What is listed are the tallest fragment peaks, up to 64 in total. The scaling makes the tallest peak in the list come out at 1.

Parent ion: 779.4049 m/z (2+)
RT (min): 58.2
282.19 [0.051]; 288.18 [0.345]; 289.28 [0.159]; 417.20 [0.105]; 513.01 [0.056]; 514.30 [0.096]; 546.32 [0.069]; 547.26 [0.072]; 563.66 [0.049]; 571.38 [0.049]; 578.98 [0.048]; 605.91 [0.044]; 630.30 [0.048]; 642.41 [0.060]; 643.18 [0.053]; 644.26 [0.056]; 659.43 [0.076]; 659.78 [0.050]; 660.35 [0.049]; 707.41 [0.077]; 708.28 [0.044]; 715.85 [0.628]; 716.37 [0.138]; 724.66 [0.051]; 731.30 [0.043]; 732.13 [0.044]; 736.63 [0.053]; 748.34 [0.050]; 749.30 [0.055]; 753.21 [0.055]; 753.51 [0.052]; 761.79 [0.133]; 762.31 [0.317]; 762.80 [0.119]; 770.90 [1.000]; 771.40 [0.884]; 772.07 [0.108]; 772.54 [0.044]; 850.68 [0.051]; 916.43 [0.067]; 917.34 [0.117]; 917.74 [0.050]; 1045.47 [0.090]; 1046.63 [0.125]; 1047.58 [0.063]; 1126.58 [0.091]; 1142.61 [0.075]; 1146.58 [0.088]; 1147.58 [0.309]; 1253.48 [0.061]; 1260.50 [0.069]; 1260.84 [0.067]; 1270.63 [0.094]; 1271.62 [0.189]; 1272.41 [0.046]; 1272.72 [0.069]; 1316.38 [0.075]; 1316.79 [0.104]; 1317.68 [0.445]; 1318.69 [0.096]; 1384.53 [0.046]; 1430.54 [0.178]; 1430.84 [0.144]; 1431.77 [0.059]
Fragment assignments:
- 288.18: y2 +IR
- 417.20: y3 +E
- 546.32: y4 +E
- 659.43: y5 +I
- 916.43: y7 +EQ
- 1045.47: y8 +E
- 1146.58: y9 +T
- 630.30: y10²⁺ +L
- 1316.79: y11 +G
- 715.85: y12²⁺ +P[Oxidation]
- 771.40: b7
- 1270.63: b11
- 514.30: y8-H2O²⁺
- 282.19: b3-NH3
- 753.51: b7-H2O
Sequence: KP[Oxidation]GLTEEQIEEIR, 0.75; alternatively something else, 0.25
Neutral mass: 1556.795 Da

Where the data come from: The sample is from Prymnesium parvum. Recorded for this sample: strain: 12B1; material: lyophilized cell pellet; extract: tryptic peptides (urea/SDS lysate). Cleaved with trypsin. The mass spectrometer used was Orbitrap Fusion, with CID as the fragmentation method. Expect fragment mass errors of up to 0.5 m/z.